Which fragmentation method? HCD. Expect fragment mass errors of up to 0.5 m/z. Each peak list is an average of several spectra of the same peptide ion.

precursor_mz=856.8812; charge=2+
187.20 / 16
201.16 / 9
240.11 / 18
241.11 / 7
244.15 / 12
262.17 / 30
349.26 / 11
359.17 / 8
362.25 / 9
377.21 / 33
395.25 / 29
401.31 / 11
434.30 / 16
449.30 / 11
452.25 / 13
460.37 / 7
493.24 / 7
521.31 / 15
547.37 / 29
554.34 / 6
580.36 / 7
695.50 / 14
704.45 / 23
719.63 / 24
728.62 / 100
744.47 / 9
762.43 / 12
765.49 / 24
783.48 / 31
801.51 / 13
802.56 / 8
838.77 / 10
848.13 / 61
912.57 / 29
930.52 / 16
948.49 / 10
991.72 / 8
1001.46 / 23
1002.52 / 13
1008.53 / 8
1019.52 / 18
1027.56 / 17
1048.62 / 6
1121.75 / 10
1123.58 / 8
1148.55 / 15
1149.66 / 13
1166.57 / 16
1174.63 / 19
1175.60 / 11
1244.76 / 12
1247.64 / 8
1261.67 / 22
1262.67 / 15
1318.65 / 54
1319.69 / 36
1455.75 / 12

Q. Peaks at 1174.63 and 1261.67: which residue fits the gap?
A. gap=87.04; residue=serine (S); residue mass=87.03

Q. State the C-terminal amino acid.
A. Lysine [K].

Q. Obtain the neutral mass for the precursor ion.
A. First m/z − 1.00728, then × 2: 1711.748 Da.

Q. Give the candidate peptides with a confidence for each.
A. EQHGSFDFAFVDADK (confidence 0.99)

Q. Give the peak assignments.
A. y2 262.17, y5 547.37, y7 765.49, y8 912.57, y9 1027.56, y10 1174.63, y11 1261.67, y12 1318.65, y13 1455.75, y13(2+) 728.62, b3 395.25, b4 452.25, b7 801.51, b7(2+) 401.31, b8 948.49, b9 1019.52, b10 1166.57, y2-H2O 244.15, b2-H2O 240.11, b3-H2O 377.21, b4-H2O 434.30, b5-H2O 521.31, b8-H2O 930.52, b9-H2O 1001.46, b10-H2O 1148.55, b11-H2O 1247.64, b7-H2O or y14-H2O(2+) 783.48, parent-H2O(2+) 848.13, b7 iso1 802.56, b10-H2O iso1 1149.66, y10 iso1 1175.60, y11 iso1 1262.67, y12 iso1 1319.69